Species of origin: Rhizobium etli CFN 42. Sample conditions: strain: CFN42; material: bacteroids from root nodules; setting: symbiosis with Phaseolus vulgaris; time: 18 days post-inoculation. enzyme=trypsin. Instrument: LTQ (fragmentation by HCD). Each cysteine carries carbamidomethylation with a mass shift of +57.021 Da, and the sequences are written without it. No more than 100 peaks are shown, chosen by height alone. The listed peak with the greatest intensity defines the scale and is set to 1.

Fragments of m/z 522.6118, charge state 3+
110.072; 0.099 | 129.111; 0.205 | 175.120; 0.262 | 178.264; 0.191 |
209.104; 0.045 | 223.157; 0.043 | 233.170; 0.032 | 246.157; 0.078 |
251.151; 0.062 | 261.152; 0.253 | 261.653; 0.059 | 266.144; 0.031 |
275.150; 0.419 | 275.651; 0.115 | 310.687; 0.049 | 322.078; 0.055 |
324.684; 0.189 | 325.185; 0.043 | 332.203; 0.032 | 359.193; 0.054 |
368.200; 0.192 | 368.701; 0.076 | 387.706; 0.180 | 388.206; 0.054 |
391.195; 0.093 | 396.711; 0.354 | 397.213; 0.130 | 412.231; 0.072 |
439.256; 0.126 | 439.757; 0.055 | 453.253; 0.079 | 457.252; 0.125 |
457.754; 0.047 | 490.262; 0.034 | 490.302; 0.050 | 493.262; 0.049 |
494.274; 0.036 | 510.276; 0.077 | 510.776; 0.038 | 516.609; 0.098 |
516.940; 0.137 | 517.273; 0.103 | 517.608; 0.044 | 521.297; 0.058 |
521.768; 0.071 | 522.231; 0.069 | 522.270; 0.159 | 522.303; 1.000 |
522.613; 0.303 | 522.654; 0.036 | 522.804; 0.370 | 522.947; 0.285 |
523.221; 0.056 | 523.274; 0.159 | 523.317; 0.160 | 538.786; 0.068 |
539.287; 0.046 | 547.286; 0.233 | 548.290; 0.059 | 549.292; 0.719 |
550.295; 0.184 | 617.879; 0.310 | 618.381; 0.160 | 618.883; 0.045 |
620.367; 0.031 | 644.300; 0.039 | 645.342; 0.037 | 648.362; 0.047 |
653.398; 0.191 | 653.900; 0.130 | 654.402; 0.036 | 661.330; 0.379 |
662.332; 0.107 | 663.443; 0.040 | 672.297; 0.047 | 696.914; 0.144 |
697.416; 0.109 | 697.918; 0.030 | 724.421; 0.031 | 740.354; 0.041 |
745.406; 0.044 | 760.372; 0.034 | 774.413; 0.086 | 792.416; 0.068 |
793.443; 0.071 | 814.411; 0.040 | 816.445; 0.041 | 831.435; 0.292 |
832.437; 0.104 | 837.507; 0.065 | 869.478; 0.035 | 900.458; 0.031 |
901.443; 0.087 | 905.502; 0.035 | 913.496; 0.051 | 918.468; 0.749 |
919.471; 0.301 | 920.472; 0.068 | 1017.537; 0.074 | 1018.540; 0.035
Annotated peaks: 175.12 [y1]; 391.20 [y3]; 490.26 [y4]; 547.29 [y5]; 661.33 [y6]; 774.41 [y7]; 831.44 [y8]; 918.47 [y9]; 1017.54 [y10]; 412.23 [b4]; 549.29 [b5]; 275.15 [b5++]; 648.36 [b6]; 324.68 [b6++]; 368.20 [b7++]; 792.42 [b8]; 396.71 [b8++]; 905.50 [b9]; 453.25 [b9++]; 510.28 [b10++]; 538.79 [b11++]; 644.30 [y6-NH3]; 814.41 [y8-NH3]; 900.46 [y9-H2O]; 901.44 [y9-NH3]; 266.14 [b5-H2O++]; 359.19 [b7-H2O++]; 521.30 [a5]; 620.37 [a6]; 516.61 [parent-H2O+++]; 516.94 [parent-NH3+++]; 522.61 [parent+++]; 110.07 [imm(H)]; 275.65 [b5++ M+1]; 325.19 [b6++ M+1]; 368.70 [b7++ M+1]; 397.21 [b8++ M+1]; 510.78 [b10++ M+1]; 517.27 [parent-NH3+++ M+1]; 517.61 [parent-NH3+++ M+2]; 522.95 [parent+++ M+1]; 539.29 [b11++ M+1]; 548.29 [y5 M+1]; 550.30 [b5 M+1]; 662.33 [y6 M+1]; 832.44 [y8 M+1]; 919.47 [y9 M+1]; 920.47 [y9 M+2]; 1018.54 [y10 M+1]
Proposed sequence: RPASHVSGLNGVTDR
Posterior probability: 0.99
Next best: none
Modified residues: none; Elemental formula: C64H108N24O22; Calculated monoisotopic mass: 1564.8070 Da; Precursor error: +4.2 ppm; From protein: Type IV secretion system protein (virB11a, Q2K2E2); Species: Rhizobium etli; Stretches of unproven order: R1-S4, T13-D14